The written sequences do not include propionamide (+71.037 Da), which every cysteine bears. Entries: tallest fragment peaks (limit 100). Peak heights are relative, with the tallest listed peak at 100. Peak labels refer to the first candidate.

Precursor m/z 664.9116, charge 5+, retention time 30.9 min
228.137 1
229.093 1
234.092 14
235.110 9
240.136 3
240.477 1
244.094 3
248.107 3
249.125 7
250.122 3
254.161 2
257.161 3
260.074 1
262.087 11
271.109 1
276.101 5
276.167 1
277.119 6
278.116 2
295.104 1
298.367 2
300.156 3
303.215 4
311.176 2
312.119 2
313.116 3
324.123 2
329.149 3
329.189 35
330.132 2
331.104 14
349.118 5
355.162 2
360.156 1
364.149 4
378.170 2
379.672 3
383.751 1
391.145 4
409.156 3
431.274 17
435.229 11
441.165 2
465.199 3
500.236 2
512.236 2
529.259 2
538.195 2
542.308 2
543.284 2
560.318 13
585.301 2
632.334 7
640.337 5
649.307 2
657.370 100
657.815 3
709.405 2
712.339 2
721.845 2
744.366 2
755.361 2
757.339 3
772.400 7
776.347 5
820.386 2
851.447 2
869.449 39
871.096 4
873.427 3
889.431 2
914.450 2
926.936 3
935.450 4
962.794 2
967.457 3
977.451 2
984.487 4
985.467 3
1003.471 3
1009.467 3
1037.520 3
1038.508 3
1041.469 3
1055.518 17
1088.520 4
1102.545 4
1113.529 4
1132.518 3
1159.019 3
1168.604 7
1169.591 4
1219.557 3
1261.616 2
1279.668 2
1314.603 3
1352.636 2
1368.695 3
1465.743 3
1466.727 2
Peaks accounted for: 303.215: y2 +KR; 431.274: y3 +Q; 560.318: y4 +E; 657.370: y5 +P; 329.189: y5^2; 772.400: y6 +D; 869.449: y7 +P; 435.229: y7^2; 1055.518: y9 +GE; 1168.604: y10 +L; 1368.695: y12 +AE; 585.301: y15^3 +KQE; 349.118: b3 +SSC; 542.308: y4-H2O; 543.284: y4-NH3; 640.337: y5-NH3; 851.447: y7-H2O; 331.104: b3-H2O; 234.092: int. SC-CO; 235.110: int. SF; 248.107: int. TC-CO; 249.125: int. FE-CO; 254.161: int. PR; 257.161: int. KQ; 262.087: int. SC; 276.101: int. TC; 277.119: int. FE; 300.156: int. ELG; 312.119: int. EAE-H2O; 329.149: int. QEA; 330.132: int. EAE; 355.162: int. PEQ; 360.156: int. FET-H2O; 364.149: int. SFE; 378.170: int. FET; 391.145: int. CSF-H2O; 409.156: int. CSF; 465.199: int. SFET; 529.259: int. TCPR; 538.195: int. CSFE; 709.405: int. PRPTEK
Rank 1: SSCSFETCPRPTEKQEAELGEPDPEQKR [high]
PTMs: only the fixed ones | Chemical formula: C137H218N40O52S2 | Precursor error: +3.9 ppm | Bond coverage: 11 of 27 | Taxon: Homo sapiens | Order not shown by the fragments: S1-C3, S4-E13, K14-E16, A17-E18, G20-E21, K27-R28

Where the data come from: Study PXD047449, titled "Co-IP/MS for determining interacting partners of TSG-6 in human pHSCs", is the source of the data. The sample derives from Homo sapiens. Sample details: material: primary hepatic stellate cells; treatment: vehicle (PBS); time: 1 h; extract: anti-His tag co-immunoprecipitation. The protein sample was treated with trypsin for digestion. MS/MS on Orbitrap Fusion, fragmentation by HCD.